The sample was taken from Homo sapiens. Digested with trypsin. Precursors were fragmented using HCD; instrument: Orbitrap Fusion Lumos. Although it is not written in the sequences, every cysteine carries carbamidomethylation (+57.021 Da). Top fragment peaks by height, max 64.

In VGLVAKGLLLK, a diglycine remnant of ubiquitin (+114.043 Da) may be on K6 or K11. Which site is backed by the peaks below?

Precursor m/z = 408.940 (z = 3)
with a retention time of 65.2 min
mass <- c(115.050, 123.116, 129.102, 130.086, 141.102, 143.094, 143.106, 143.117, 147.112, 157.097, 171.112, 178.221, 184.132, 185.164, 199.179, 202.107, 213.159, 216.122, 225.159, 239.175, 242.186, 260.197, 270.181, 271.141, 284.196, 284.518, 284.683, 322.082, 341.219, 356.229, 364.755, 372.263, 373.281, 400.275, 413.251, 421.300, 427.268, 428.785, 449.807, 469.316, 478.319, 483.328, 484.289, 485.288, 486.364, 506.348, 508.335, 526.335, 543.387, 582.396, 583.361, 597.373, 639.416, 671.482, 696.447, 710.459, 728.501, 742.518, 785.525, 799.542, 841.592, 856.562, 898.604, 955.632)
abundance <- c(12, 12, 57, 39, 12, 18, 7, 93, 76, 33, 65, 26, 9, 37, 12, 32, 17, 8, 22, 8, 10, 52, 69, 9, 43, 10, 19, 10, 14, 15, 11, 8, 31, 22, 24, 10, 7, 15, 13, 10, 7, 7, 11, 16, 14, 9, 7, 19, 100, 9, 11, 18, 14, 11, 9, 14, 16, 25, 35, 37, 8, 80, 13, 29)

Answer: K6 (VGLVAK[+114.0429]GLLLK). y1 at 147.112, y2 at 260.197 and y5 at 543.387: consistent with K6, not with K11.

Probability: 99%
Interpreted peaks: 129.10 [a2], 130.09 [y1-NH3], 143.12 [GL-CO internal], 147.11 [y1], 157.10 [b2], 171.11 [GL internal], 185.16 [LV-CO internal], 213.16 [LV internal], 242.19 [a3], 260.20 [y2], 270.18 [b3], 284.20 [LVA internal], 341.22 [GLVA internal], 373.28 [y3], 413.25 [VAK[+114.0429] internal], 428.79 [y7++], 478.32 [y8++], 484.29 [AK[+114.0429]GL internal], 486.36 [y4], 526.34 [LVAK[+114.0429] internal], 543.39 [y5], 785.53 [y6], 856.56 [y7], 955.63 [y8]